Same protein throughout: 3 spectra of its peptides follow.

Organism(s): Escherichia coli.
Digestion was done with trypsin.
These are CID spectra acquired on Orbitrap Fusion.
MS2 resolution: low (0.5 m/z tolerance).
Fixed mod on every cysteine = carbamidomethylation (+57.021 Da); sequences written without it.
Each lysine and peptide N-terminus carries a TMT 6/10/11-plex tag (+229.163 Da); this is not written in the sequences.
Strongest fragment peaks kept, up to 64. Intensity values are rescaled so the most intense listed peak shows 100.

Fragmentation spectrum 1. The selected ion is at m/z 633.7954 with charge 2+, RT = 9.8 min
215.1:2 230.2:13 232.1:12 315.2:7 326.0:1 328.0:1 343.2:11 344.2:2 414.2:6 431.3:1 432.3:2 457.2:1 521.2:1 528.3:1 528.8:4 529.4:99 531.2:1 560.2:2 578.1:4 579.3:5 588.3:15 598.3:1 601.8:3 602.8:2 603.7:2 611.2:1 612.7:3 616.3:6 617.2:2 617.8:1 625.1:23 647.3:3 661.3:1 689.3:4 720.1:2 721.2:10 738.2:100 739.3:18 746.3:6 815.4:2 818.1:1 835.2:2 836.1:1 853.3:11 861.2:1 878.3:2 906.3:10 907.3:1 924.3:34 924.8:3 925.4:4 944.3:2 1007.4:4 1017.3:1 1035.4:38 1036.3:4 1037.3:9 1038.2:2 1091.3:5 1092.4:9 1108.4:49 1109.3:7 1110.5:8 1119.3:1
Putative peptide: IADCGCEGR
Match confidence: very high
Annotation:
y2: 232.1
a1: 315.2
b1: 343.2
b2: 414.2
b3: 529.4
y5: 578.1
precursor-H2O^2+: 625.1
b4: 689.3
y6-H2O: 720.1
y6-NH3: 721.2
y6: 738.2
y6 isotope: 739.3
b5: 746.3
y7: 853.3
b6: 906.3
y8: 924.3
a7: 1007.4
b7: 1035.4
b7 isotope: 1036.3
b8: 1092.4

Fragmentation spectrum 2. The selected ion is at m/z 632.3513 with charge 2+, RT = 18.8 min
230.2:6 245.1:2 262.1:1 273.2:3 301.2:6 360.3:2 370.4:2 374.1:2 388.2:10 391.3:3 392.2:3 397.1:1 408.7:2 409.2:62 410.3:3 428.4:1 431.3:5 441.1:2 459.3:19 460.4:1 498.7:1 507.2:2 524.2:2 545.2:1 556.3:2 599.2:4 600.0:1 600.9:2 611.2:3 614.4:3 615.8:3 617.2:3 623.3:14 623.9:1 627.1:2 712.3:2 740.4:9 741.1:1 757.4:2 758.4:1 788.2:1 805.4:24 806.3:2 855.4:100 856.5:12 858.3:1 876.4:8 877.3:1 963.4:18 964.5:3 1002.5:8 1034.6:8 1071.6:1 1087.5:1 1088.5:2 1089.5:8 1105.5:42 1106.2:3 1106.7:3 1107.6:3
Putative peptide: ASAPALDFSR
Match confidence: very high
Annotation:
a1: 273.2
b1: 301.2
b2: 388.2
y3-H2O: 391.3
y3: 409.2
y3 isotope: 410.3
a3: 431.3
b3: 459.3
b3 isotope: 460.4
y4: 524.2
precursor-H2O^2+: 623.3
b6: 740.4
y7: 805.4
y7 isotope: 806.3
b7: 855.4
b7 isotope: 856.5
y8: 876.4
y8 isotope: 877.3
y9: 963.4
y9 isotope: 964.5
b8: 1002.5
b9: 1089.5

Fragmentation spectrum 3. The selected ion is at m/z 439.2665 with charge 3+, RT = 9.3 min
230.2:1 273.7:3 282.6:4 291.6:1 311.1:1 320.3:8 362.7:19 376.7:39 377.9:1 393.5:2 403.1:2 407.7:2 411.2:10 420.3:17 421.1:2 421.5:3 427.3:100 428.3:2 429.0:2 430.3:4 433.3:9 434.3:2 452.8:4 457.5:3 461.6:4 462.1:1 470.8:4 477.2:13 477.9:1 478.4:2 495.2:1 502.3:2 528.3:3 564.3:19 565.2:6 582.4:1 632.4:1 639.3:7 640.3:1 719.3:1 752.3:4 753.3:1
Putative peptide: HGASGLSTK
Match confidence: very high
Annotation:
b5^2+: 320.3
b6^2+: 376.7
y6^2+ or b7-H2O^2+: 411.2
b7^2+: 420.3
precursor-H2O^3+: 433.3
b8^2+: 470.8
y2 or b3-H2O: 477.2
y3: 564.3
y3 isotope: 565.2
b5: 639.3
b5 isotope: 640.3
b6: 752.3
b6 isotope: 753.3

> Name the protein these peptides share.
D-tagatose-1,6-bisphosphate aldolase subunit GatY (gatY, Q8X4R2).

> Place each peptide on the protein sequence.
ASAPALDFSR (184-193), HGASGLSTK (208-216), IADCGCEGR (275-283).

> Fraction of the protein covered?
Residue count: 28 covered of 284 total (10%).